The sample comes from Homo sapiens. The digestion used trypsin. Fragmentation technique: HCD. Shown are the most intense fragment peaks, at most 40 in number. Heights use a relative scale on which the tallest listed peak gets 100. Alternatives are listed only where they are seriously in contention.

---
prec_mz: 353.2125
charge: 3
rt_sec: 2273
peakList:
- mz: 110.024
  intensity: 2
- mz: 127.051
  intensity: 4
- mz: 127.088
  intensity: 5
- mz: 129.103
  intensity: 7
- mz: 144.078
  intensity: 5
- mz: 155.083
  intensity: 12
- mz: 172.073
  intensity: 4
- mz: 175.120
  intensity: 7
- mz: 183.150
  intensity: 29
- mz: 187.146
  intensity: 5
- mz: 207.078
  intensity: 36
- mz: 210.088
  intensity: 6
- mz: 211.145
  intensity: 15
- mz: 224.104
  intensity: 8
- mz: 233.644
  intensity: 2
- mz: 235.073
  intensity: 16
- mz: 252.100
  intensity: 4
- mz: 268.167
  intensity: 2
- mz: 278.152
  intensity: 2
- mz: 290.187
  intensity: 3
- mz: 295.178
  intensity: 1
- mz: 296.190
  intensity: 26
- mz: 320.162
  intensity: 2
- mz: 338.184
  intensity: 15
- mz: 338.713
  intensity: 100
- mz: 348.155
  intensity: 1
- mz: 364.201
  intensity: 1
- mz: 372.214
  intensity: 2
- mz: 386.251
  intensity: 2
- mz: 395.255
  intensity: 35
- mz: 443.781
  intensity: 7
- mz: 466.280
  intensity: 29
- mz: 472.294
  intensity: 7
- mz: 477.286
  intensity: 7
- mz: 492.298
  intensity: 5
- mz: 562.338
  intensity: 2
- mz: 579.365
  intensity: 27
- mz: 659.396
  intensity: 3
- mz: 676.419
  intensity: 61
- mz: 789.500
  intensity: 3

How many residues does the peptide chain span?
It contains 9 residues.

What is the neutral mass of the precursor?
Result 1056.616 Da; calc: (m/z − 1.00728) × 3.

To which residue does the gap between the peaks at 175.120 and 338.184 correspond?
Peak-to-peak difference 163.064; matches tyrosine (Y), residue mass 163.063.

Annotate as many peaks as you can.
- 127.088: int GP-CO
- 144.078: a2
- 155.083: int GP
- 172.073: b2
- 175.120: y1
- 183.150: int PL-CO
- 211.145: int PL
- 233.644: y3^2
- 252.100: b3-NH3
- 268.167: int GPL
- 290.187: y4^2
- 296.190: y7^3
- 338.184: y2
- 338.713: y5^2
- 364.201: b4-H2O
- 395.255: y6^2
- 443.781: y7^2
- 466.280: y3
- 472.294: y8^2
- 562.338: y4-NH3
- 579.365: y4
- 659.396: y5-NH3
- 676.419: y5
- 789.500: y6

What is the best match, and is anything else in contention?
NGPLPLKYR [firm]